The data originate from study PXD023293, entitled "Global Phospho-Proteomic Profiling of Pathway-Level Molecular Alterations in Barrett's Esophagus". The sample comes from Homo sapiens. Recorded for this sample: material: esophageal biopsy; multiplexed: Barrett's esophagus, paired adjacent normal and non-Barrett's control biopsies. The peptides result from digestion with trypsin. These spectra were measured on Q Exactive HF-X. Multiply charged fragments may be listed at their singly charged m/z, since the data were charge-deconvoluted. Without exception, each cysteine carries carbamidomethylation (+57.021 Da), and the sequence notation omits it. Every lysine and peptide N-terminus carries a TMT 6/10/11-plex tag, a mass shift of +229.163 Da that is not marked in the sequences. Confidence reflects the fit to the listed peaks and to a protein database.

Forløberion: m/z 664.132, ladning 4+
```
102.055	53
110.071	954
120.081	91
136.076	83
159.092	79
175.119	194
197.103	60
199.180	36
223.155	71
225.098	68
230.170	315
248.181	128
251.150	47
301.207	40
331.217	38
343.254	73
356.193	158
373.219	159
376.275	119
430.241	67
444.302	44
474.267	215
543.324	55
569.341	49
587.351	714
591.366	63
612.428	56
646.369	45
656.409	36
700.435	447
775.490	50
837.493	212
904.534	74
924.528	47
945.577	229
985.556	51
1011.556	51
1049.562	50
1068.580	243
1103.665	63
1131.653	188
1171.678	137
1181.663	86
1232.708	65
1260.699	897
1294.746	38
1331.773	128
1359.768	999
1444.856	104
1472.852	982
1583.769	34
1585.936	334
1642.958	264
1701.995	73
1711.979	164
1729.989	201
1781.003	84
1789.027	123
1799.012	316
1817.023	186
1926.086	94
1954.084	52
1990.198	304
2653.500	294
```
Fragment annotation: {"y1": 175.119, "y3": 373.219, "y4": 474.267, "y5": 587.351, "y6": 700.435, "y7": 837.493, "y8": 924.528, "y9": 1011.556, "y10": 1068.580, "y11": 1181.663, "y12": 1294.746, "b1": 301.207, "b5": 945.577, "b6": 1131.653, "b7": 1260.699, "b8": 1359.768, "b9": 1472.852, "b10": 1585.936, "b11": 1642.958, "b12": 1729.989, "b13": 1817.023, "b14": 1954.084, "y3-NH3": 356.193, "y5-H2O": 569.341, "b12-H2O": 1711.979, "b13-H2O": 1799.012, "a6": 1103.665, "a7": 1232.708, "a8": 1331.773, "a9": 1444.856, "a12": 1701.995, "a13": 1789.027, "a14": 1926.086, "precursor": 2653.500, "internal SH-CO": 197.103, "internal HI-CO": 223.155, "internal SH": 225.098, "internal HI": 251.150, "Imm-E": 102.055, "Imm-H": 110.071, "Imm-W": 159.092, "whole tag": 230.170}
Best hit: ATEGKWEVLIGSSHILTPTR (confidence 99%)
Calculated monoisotopic mass: 2652.5005 Da; Bonds covered: 15 of 19; Source protein: Syntaxin-binding protein 2 (STXBP2, Q15833); Protein positions: 556-575; Measured neutral mass: 2652.499 Da; Order not shown by the fragments: T2-K5, P18-T19